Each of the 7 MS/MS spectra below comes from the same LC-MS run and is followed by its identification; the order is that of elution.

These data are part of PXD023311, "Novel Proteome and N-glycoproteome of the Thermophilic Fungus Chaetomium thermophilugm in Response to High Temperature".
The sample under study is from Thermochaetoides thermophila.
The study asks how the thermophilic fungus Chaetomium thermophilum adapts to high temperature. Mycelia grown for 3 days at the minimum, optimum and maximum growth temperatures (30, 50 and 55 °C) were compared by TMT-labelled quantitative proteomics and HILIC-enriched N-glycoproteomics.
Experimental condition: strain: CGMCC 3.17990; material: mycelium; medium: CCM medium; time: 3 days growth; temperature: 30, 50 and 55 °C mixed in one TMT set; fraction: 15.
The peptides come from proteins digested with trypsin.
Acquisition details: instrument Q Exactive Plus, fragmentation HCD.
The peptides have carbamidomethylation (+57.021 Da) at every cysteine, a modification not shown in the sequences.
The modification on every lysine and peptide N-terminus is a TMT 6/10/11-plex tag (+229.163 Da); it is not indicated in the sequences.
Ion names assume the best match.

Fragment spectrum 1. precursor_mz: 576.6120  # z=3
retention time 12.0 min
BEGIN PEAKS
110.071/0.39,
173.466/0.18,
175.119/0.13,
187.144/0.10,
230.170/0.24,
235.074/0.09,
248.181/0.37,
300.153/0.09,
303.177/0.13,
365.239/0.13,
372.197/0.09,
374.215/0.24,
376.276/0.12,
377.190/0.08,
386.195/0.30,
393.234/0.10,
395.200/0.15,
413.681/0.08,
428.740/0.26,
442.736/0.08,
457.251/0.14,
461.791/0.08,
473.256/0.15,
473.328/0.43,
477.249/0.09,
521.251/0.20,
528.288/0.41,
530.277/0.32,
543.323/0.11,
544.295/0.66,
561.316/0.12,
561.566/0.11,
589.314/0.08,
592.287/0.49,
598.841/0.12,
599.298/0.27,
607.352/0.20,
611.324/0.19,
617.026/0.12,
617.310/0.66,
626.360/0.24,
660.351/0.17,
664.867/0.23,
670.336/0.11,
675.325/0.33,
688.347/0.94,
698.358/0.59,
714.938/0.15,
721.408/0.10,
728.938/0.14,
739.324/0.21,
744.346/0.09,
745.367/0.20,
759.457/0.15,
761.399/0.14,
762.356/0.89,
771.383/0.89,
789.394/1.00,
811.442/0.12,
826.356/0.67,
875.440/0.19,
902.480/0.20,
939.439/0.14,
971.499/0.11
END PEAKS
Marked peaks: y1 +R (175.119) | y3 +GA (303.177) | y4 +A (374.215) | y5 +M(ox) (521.251) | y6 +A (592.287) | y7 +M(ox) (739.324) | y8 +S (826.356) | y8 2+ (413.681) | y9 +L (939.439) | b3 +DGA (473.256) | b4 +G (530.277) | b5 +S (617.310) | b6 +A (688.347) | b7 +T (789.394) | b8 +L (902.480) | y5-CH4SO (457.251) | y6-CH4SO (528.288) | y7-CH4SO (675.325) | y8-CH4SO (762.356) | y9-CH4SO (875.440) | b5-H2O (599.298) | b6-H2O (670.336) | b7-H2O (771.383) | b9-H2O (971.499) | a5 (589.314) | a6 (660.351) | a7 (761.399) | int SM(ox) (235.074) | cleaved tag (230.170)
Match: DGAGSATLSM(ox)AM(ox)AGAR
Estimated confidence: secure
Alternatives: none in contention
Molecular formula: C65[13C]4H119N20[15N]O26S2
Bond coverage: 12 of 15
Source protein: Malate dehydrogenase (CTHT_0032190, G0S4Z3)
Neutral mass: 1726.814 Da

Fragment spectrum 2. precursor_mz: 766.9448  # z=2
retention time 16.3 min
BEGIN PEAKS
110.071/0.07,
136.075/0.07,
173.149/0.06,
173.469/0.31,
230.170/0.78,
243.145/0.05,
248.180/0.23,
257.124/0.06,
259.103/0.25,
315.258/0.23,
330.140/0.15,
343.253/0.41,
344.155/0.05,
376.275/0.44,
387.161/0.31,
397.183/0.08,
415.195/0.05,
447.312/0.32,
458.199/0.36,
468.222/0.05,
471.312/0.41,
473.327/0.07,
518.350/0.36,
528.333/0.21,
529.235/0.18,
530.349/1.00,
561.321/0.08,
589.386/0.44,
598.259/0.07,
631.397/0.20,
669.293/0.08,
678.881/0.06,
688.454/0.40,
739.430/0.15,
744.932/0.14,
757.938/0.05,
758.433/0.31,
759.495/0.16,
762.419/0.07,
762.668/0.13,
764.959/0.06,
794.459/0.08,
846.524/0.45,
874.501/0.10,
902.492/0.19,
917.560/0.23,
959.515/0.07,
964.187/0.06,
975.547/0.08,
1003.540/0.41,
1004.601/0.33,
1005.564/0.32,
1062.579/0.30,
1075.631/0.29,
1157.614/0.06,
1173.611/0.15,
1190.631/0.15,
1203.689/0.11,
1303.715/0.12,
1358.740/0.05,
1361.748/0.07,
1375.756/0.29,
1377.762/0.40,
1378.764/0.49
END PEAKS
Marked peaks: y1 +K (376.275) | y3 +PG (530.349) | y4 +T (631.397) | y5 +Y (794.459) | y7 +PN (1005.564) | y8 +G (1062.579) | y9 +Q (1190.631) | b1 +I (343.253) | b2 +Q (471.312) | b3 +G (528.333) | b5 +PN (739.430) | b6 +Y (902.492) | b7 +T (1003.540) | b9 +PG (1157.614) | y9-NH3 (1173.611) | a1 (315.258) | a6 (874.501) | a7 (975.547) | precursor-H2O 2+ (757.938) | precursor-NH3 2+ (758.433) | int QGPN (397.183) | imm(Y) (136.075) | cleaved tag (230.170)
Match: IQGPNYTPGK
Estimated confidence: secure
Alternatives: none in contention
Molecular formula: C64[13C]8H115N15[15N]2O19
Bond coverage: 7 of 9
Source protein: Elongation factor 2 (CTHT_0033570, G0S5T7)
Neutral mass: 1531.875 Da

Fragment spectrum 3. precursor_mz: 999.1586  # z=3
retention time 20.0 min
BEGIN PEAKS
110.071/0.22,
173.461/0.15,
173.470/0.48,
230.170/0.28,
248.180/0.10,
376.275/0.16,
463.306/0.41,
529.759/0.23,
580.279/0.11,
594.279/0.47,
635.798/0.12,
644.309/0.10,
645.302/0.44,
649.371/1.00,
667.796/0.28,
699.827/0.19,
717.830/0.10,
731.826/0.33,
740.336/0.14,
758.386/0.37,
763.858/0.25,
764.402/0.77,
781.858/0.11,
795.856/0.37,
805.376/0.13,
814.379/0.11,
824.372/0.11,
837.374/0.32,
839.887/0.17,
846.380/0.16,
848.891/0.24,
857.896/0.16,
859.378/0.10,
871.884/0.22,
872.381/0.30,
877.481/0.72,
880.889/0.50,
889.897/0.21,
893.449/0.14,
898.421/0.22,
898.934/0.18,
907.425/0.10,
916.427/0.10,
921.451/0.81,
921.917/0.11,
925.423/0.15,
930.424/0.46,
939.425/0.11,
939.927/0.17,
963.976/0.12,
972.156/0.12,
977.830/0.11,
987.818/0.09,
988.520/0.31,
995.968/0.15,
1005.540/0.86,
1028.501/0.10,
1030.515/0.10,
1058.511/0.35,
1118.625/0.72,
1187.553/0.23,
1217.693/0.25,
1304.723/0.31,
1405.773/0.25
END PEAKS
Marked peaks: y1 +K (376.275) | y2 +S (463.306) | y4 +GE (649.371) | y5 +D (764.402) | y6 +L (877.481) | y7 +Q (1005.540) | y8 +I (1118.625) | y9 +V (1217.693) | y10 +S (1304.723) | y11 +T (1405.773) | b4 (645.302) | b5 +L (758.386) | b6 +Y (921.451) | b7 +H (1058.511) | b7 2+ (529.759) | b8 +E (1187.553) | b8 2+ (594.279) | b9 2+ +M(ox) (667.796) | b10 2+ +Q (731.826) | b11 2+ +Q (795.856) | b12 2+ +T (846.380) | b13 2+ +S (889.897) | b14 2+ +V (939.425) | b15 2+ +I (995.968) | y7-NH3 (988.520) | b12-H2O 2+ (837.374) | b13-H2O 2+ (880.889) | b14-H2O 2+ (930.424) | a6 (893.449) | a7 (1030.515) | precursor-CH4SO 3+ (977.830) | imm(H) (110.071) | cleaved tag (230.170) | b14 2+ 13C (939.927)
Match: EGNDLYHEM(ox)QQTSVIQLDGESK
Estimated confidence: secure
Alternatives: none in contention
Molecular formula: C121[13C]8H205N31[15N]2O46S
Bond coverage: 17 of 21
Source protein: ATP synthase subunit beta (CTHT_0006240, G0RYC9)
Neutral mass: 2994.454 Da

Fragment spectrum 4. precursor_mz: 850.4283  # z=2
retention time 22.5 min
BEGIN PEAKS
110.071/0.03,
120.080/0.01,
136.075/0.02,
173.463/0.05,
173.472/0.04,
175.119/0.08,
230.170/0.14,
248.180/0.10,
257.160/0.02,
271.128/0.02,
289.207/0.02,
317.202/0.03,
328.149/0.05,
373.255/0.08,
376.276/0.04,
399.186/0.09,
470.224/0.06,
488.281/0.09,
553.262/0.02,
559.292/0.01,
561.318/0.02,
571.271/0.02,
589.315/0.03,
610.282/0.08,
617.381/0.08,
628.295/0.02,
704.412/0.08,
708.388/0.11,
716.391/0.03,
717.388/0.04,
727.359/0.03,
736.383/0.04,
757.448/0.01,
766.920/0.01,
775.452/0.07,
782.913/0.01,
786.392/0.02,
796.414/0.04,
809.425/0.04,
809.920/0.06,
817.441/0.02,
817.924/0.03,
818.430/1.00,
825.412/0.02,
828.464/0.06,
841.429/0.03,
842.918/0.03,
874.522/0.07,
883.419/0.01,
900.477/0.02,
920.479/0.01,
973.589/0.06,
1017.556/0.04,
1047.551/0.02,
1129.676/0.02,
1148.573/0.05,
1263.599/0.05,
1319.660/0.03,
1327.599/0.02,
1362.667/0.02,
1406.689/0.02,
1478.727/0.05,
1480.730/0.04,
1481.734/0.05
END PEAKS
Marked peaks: y1 +R (175.119) | y3 +VV (373.255) | y4 +D (488.281) | y6 +LD (716.391) | y7 +T (817.441) | b1 +S (317.202) | b4 +TGN (589.315) | b5 +F (736.383) | b6 +M(ox) (883.419) | b10 (1327.599) | y2-NH3 (257.160) | y8-CH4SO (900.477) | y9-CH4SO (1047.551) | y12-CH4SO (1319.660) | b9-CH4SO (1148.573) | b10-CH4SO (1263.599) | b11-CH4SO (1362.667) | a1 (289.207) | a4 (561.318) | a5 (708.388) | precursor-CH4SO 2+ (818.430) | precursor-H2O 2+ (841.429) | imm(F) (120.080) | cleaved tag (230.170)
Match: STGNFM(ox)TLDDVVR
Estimated confidence: probable
Alternatives: none in contention
Molecular formula: C69[13C]4H119N18[15N]O25S
Bond coverage: 8 of 12
Source protein: leucine--tRNA ligase (CTHT_0015400, G0S1Z5)
Neutral mass: 1698.842 Da

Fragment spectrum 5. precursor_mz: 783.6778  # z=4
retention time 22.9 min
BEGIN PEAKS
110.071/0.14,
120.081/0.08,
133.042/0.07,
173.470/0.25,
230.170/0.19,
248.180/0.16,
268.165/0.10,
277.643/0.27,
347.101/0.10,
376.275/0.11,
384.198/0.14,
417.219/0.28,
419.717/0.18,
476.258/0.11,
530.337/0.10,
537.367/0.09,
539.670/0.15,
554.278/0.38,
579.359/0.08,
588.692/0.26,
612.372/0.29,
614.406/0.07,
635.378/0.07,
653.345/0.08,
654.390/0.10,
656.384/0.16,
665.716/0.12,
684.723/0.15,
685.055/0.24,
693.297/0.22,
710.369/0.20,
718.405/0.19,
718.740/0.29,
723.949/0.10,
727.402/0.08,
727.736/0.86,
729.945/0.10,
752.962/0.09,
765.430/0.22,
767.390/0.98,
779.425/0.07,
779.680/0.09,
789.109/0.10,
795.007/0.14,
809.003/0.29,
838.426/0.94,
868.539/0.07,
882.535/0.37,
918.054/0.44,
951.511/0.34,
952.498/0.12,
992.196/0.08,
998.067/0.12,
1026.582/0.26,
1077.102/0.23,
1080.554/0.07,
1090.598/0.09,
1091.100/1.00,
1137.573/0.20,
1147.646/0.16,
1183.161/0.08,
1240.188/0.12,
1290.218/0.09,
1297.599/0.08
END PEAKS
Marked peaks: y4 (417.219) | y5 +H (554.278) | y5 2+ (277.643) | y6 +V (653.345) | y7 +G (710.369) | y8 +G (767.390) | y8 2+ (384.198) | y9 +A (838.426) | y9 2+ (419.717) | y10 +L (951.511) | y10 2+ (476.258) | y11 +E (1080.554) | y12 +G (1137.573) | y13 +C (1297.599) | b3 2+ +EKK (537.367) | b6 2+ +PFE (723.949) | b8 2+ +GL (809.003) | b8 3+ (539.670) | b9 2+ +F (882.535) | b9 3+ (588.692) | b10 2+ +A (918.054) | b10 3+ (612.372) | b11 2+ +C (998.067) | b11 3+ (665.716) | b12 2+ +G (1026.582) | b12 3+ (684.723) | b13 2+ +E (1091.100) | b13 3+ (727.736) | b14 2+ +L (1147.646) | b14 3+ (765.430) | b15 2+ +A (1183.161) | b15 3+ (789.109) | b17 2+ +GG (1240.188) | precursor-NH3 4+ (779.425) | int CGE (347.101) | imm(H) (110.071) | imm(F) (120.081) | imm(C(cam)) (133.042) | cleaved tag (230.170) | b12 3+ 13C (685.055) | precursor-NH3 4+ 13C (779.680)
Match: EKKPFEGLFACGELAGGVHGANR
Estimated confidence: secure
Alternatives: none in contention
Molecular formula: C131[13C]12H226N35[15N]3O38S
Bond coverage: 14 of 22
Source protein: fumarate reductase (NADH) (CTHT_0054940, G0SBV6)
Neutral mass: 3130.682 Da

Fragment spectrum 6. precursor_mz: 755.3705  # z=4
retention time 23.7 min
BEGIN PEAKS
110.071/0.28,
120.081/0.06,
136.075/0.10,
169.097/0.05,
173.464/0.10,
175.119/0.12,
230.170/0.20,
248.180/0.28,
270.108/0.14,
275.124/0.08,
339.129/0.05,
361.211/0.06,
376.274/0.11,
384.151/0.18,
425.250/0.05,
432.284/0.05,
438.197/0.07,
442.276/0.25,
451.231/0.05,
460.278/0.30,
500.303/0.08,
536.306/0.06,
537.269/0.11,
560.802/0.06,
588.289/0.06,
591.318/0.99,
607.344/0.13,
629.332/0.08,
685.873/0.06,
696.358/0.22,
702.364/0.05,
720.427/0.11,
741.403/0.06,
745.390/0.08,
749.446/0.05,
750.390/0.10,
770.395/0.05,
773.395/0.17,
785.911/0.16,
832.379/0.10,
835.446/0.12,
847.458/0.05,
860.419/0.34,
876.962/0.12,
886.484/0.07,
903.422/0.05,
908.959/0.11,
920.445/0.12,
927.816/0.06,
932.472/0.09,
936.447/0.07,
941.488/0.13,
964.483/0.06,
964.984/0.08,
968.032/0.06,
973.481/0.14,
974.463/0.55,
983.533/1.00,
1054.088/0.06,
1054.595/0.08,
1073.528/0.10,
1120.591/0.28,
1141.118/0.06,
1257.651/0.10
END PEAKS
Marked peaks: y1 +R (175.119) | y4 +PGL (442.276) | y6 +ME (702.364) | y7 +A (773.395) | y8 +I (886.484) | y9 +P (983.533) | y10 +H (1120.591) | y10 2+ (560.802) | y11 +H (1257.651) | y11 2+ (629.332) | y12 2+ +I (685.873) | y13 2+ +E (750.390) | y14 2+ +A (785.911) | y15 2+ +V (835.446) | y16 2+ +M(ox) (908.959) | y17 2+ +E (973.481) | b1 +M (361.211) | b2 +V (460.278) | b3 +M (591.318) | b5 +PG (745.390) | b6 +D (860.419) | b7 +N (974.463) | b8 +V (1073.528) | y4-NH3 (425.250) | y16-CH4SO 2+ (876.962) | y17-CH4SO 2+ (941.488) | y17-H2O 2+ (964.483) | a2 (432.284) | int PGD (270.108) | int HH (275.124) | int PGDN (384.151) | int AEIH (451.231) | imm(H) (110.071) | cleaved tag (230.170) | y17-H2O 2+ 13C (964.984)
Match: MVMPGDNVEM(ox)VAEIHHPIAMEPGLR
Estimated confidence: probable
Alternatives: none in contention
Molecular formula: C127[13C]4H213N34[15N]O38S4
Bond coverage: 20 of 24
Source protein: Elongation factor Tu (CTHT_0065730, G0SGB5)
Neutral mass: 3017.453 Da

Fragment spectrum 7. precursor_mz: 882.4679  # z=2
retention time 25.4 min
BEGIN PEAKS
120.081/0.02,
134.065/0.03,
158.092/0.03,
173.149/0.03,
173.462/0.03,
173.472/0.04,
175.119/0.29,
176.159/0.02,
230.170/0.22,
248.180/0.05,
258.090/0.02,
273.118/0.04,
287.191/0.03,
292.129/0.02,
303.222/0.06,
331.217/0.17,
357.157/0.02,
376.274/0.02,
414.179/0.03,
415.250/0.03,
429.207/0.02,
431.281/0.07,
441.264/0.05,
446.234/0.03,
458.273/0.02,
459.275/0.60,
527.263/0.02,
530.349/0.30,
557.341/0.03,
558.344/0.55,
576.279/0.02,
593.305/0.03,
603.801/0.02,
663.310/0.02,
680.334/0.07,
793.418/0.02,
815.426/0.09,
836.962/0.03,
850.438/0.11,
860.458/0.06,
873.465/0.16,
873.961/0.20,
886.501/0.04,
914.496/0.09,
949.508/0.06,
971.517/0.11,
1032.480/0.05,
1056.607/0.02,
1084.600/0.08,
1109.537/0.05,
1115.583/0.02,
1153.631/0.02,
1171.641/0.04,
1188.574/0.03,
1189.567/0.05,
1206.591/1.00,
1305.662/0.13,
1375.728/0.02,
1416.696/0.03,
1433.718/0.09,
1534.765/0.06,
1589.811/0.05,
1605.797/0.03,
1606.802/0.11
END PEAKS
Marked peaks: y1 +R (175.119) | y4 +GVD (446.234) | y5 +F (593.305) | y6 +S (680.334) | y7 +I (793.418) | y8 +G (850.438) | y9 +V (949.508) | y10 +C (1109.537) | y11 +P (1206.591) | y11 2+ (603.801) | y12 +V (1305.662) | y13 +Q (1433.718) | b1 +T (331.217) | b2 +Q (459.275) | b3 +V (558.344) | b5 +PC (815.426) | b6 +V (914.496) | b7 +G (971.517) | b8 +I (1084.600) | b9 +S (1171.641) | b11 +FG (1375.728) | b13 +VD (1589.811) | y1-NH3 (158.092) | y2-NH3 (273.118) | y4-NH3 (429.207) | y5-NH3 (576.279) | y6-NH3 (663.310) | y11-H2O (1188.574) | y11-NH3 (1189.567) | y13-NH3 (1416.696) | b2-H2O (441.264) | b9-H2O (1153.631) | a1 (303.222) | a2 (431.281) | a3 (530.349) | a6 (886.501) | a8 (1056.607) | precursor-H2O 2+ (873.465) | precursor-NH3 2+ (873.961) | int PC (258.090) | int SFG (292.129) | int VPC (357.157) | int PCVG (414.179) | int PCVGI (527.263) | imm(F) (120.081) | cleaved tag (230.170)
Match: TQVPCVGISFGVDR
Estimated confidence: secure
Alternatives: none in contention
Molecular formula: C74[13C]4H127N20[15N]O23S
Bond coverage: 12 of 13
Source protein: Histidine--tRNA ligase, mitochondrial (CTHT_0057790, G0SCM8)
Neutral mass: 1762.921 Da